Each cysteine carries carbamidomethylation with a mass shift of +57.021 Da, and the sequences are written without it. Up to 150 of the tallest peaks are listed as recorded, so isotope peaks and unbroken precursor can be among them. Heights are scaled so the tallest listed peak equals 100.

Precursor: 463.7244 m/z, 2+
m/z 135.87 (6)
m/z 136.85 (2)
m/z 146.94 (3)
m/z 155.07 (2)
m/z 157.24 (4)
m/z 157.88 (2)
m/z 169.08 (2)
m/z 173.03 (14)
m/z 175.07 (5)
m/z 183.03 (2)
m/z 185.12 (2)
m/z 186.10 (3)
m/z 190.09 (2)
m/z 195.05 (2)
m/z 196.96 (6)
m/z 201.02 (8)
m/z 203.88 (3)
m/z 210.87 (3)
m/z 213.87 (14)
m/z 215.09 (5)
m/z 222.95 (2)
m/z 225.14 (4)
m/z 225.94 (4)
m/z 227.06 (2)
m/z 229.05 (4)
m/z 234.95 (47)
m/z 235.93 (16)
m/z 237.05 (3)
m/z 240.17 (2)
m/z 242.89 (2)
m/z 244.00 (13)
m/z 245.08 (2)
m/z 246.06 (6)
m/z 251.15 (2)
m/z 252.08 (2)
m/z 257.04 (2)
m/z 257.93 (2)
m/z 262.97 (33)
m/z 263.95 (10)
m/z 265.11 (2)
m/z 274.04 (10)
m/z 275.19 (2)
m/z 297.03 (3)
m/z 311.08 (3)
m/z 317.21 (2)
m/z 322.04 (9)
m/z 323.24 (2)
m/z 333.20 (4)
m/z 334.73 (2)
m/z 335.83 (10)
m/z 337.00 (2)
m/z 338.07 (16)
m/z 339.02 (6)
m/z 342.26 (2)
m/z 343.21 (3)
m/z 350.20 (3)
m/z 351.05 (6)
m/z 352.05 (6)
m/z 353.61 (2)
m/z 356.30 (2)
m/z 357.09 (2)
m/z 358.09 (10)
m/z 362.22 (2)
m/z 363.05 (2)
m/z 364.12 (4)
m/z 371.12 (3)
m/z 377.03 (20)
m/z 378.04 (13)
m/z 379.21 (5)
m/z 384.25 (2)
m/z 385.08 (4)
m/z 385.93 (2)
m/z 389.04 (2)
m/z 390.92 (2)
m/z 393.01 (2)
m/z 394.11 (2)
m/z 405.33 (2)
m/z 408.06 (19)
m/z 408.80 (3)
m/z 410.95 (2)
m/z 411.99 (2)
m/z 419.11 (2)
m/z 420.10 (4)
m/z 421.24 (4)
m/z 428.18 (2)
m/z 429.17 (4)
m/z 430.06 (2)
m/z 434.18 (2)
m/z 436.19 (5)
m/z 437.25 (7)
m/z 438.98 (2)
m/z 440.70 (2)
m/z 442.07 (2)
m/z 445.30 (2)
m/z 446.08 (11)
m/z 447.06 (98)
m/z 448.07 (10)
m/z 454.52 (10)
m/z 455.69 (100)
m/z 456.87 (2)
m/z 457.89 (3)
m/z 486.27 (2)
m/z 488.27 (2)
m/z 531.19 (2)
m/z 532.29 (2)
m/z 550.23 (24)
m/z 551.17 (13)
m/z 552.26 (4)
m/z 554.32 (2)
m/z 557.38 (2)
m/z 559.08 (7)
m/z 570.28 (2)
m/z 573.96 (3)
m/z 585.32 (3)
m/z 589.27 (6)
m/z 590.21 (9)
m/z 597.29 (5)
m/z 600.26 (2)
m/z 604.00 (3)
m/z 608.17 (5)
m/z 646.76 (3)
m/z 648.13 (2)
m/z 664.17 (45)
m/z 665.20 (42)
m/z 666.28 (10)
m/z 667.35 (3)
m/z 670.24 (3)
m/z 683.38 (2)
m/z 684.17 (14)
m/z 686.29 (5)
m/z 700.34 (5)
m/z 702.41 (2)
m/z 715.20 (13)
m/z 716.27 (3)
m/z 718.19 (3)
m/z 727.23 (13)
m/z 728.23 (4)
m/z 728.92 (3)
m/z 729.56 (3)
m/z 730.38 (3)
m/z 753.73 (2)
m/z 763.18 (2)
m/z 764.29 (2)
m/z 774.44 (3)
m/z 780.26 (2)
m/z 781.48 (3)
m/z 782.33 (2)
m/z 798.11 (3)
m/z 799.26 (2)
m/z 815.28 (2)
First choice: YVNPDYR - 0.65 / another sequence or form - 0.35
Observed mass: 925.434 Da
Fragment annotation: y1 175.07; a2 234.95; b2 262.97; y2 338.07; b3 377.03; a4 446.08; prec-H2O 2+ 454.52; prec-NH3 2+ 455.69; y4 550.23; y5 664.17

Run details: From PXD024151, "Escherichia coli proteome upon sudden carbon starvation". The sample analysed here came from Escherichia coli. Experimental condition: material: cells. Proteins were subjected to digestion with trypsin. The mass spectrometer used was LTQ Orbitrap Elite, with CID as the fragmentation method. Expect fragment mass errors of up to 0.5 m/z.